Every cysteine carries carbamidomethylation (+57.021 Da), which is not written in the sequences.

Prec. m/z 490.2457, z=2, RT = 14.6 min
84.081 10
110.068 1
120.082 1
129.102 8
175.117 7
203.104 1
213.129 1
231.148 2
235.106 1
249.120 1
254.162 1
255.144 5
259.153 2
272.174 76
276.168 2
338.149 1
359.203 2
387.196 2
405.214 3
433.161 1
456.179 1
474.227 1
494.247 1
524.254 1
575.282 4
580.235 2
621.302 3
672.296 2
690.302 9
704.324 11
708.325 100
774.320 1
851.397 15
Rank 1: KFESTDPR - high
Modifications: none
Precursor error: -0.2 ppm
Intensity explained: 89%
Taxon: Homo sapiens
Precursor neutral mass: 978.477 Da
Ion assignments:
Imm-K-NH3 84.081
Imm-F 120.082
y1 175.117
y2-H2O 254.162
y2-NH3 255.144
y2 272.174
b2 276.168
y3 387.196
b3 405.214
int ESTD 433.161
b4-H2O 474.227
y5 575.282
b6-H2O 690.302
y6 704.324
b6 708.325
y7 851.397

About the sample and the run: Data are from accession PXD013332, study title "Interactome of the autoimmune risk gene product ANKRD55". Material from Homo sapiens was analysed. Experimental condition: strain: HEK293; material: cells; genotype: overexpression of FLAG-ANKRD55 isoform 001; extract: total protein extract, FLAG immunoprecipitate; method: nanoLC-MS/MS, LTQ Orbitrap XL, DDA CID. The proteins had been digested by trypsin. Precursors were fragmented using CID.